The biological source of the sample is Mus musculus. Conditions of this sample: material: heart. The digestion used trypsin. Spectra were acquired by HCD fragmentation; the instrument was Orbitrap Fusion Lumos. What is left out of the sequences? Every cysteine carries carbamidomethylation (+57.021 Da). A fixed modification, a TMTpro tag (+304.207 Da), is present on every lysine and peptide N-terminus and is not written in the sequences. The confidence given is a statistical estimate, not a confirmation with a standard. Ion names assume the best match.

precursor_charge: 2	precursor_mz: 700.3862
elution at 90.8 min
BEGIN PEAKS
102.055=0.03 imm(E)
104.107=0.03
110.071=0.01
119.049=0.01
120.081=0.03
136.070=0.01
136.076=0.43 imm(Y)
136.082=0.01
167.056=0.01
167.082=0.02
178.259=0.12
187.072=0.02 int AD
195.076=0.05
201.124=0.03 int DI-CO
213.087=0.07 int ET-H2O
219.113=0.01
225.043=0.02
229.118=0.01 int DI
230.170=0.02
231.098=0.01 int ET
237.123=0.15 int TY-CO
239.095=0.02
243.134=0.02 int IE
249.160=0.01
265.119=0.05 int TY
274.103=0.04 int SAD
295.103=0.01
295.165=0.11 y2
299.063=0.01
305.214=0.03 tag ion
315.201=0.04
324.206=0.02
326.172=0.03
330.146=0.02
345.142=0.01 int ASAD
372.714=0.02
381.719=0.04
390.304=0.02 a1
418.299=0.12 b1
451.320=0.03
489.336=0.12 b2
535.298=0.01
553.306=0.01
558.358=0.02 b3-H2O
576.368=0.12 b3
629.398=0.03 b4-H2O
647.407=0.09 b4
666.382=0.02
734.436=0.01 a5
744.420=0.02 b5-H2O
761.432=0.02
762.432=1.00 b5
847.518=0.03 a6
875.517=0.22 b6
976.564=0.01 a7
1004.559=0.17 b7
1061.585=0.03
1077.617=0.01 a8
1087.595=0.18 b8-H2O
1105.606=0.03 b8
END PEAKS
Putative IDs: {"LASADIETYL": "99%"}
Modifications: only the fixed ones | Molecular formula: C57[13C]7H103N11[15N]2O21 | Calculated mass: 1398.7567 Da | Error: +0.8 ppm | Intensity explained: 82% | Bond coverage: 8 of 9 | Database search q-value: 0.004 | Measured neutral mass: 1398.758 Da | Stretches of unproven order: Y9-L10